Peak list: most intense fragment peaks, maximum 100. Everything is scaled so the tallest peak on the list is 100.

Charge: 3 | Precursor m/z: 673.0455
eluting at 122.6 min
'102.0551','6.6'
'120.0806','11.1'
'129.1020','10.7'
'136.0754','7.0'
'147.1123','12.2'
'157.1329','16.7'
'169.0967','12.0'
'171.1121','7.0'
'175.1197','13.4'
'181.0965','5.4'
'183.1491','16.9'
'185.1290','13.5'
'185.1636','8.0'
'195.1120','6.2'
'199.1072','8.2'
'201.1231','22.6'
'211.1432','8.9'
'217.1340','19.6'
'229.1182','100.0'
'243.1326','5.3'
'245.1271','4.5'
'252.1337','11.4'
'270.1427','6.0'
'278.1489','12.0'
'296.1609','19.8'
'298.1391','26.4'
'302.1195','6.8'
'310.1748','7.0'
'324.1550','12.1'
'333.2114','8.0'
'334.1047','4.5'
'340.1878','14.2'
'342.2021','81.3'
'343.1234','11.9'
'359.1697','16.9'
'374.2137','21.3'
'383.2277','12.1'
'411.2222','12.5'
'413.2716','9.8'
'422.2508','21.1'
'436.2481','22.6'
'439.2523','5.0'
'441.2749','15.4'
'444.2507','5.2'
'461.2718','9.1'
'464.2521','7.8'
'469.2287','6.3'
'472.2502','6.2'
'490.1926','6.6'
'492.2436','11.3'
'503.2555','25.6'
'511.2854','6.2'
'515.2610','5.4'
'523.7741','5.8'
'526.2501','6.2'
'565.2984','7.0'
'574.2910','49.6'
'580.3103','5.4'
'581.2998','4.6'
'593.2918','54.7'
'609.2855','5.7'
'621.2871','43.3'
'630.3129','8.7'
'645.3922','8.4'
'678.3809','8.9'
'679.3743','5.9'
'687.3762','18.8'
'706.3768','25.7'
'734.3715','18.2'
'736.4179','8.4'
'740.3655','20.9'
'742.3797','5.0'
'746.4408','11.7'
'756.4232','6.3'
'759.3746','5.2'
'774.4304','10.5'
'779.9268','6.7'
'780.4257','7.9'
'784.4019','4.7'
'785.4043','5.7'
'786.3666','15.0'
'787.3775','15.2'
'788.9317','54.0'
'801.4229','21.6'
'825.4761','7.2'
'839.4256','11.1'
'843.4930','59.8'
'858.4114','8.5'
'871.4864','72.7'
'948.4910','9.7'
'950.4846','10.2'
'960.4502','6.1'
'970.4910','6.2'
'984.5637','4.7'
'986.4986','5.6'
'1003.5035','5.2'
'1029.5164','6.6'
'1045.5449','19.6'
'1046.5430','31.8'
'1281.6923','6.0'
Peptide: VELVPPTPAEIPT[Formyl]AIQSVK
ID confidence: medium, 75%
Neutral mass: 2016.115 Da
What each peak is: b(2) at 229.1182, b(3) at 342.2021, y(8) at 871.4864, internal PPTPAE at 593.2918, y(15)²⁺ at 788.9317, internal PAE at 298.1391, y(8)²⁺ at 436.2481, a(2) at 201.1231, internal PPT at 296.1609, b(4) at 441.2749, internal EIP at 340.1878, internal PAEI at 411.2222, y(1) at 147.1123, internal PPT-H2O at 278.1489, internal TPA-H2O at 252.1337, y(1)-H2O at 129.1020, y(7) at 774.4304, y(4) at 461.2718, y(6) at 645.3922, b(7) at 736.4179, y(3) at 333.2114, y(15)-NH3²⁺ at 780.4257, internal PPTPA at 464.2521, y(15)-H2O²⁺ at 779.9268, E immonium at 102.0551, y(7)-H2O at 756.4232, internal EIPT[Formyl] at 469.2287, internal TPA at 270.1427, y(12) at 1281.6923, y(4)-NH3 at 444.2507, internal ELVP at 439.2523, y(9) at 984.5637

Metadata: The sample is from Mus musculus. Sample details: genotype: wild type; material: heart; extract: integral membrane fraction (carbonate-extracted); time: adult. Enzyme used for proteolysis: trypsin.